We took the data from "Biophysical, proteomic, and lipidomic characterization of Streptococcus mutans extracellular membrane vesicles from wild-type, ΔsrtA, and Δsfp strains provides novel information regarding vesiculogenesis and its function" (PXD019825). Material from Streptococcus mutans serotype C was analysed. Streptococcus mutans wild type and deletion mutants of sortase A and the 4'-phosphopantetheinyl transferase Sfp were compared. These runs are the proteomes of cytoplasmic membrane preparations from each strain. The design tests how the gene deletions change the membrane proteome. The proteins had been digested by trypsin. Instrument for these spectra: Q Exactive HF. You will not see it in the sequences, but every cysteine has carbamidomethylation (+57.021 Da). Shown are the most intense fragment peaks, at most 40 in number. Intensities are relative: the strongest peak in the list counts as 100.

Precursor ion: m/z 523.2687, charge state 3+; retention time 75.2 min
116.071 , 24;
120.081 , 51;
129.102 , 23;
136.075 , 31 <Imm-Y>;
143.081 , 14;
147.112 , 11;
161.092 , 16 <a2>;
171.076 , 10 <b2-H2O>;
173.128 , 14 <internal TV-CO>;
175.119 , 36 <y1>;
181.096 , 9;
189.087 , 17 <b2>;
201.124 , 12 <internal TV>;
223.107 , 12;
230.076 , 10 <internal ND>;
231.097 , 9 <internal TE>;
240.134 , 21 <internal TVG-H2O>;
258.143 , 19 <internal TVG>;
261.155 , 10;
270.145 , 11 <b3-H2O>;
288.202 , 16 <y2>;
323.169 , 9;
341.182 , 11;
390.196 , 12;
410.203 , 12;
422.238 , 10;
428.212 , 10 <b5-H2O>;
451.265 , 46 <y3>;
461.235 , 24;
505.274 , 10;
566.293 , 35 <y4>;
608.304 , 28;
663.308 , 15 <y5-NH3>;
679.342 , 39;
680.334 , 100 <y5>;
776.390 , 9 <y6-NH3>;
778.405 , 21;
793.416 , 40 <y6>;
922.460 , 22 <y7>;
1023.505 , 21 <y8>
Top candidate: STVGTVTEINDYLR
How sure: 99%
Not ruled out: none close
Mods: none
Elemental formula: C67H110N18O25
Error: -3.0 ppm
Backbone bonds with an ion: 9 of 13
Protein: UvrABC system protein A (uvrA, P72481)
Residues: 97-110
Measured neutral mass: 1566.784 Da
Stretches of unproven order: S1-T2, V3-V6
Probably co-isolated: GASYNDALVAFANEK (3+, m/z 523.92): y1 147.112, y3 390.196, y4 461.235, y5 608.304, y6 679.342, y7 778.405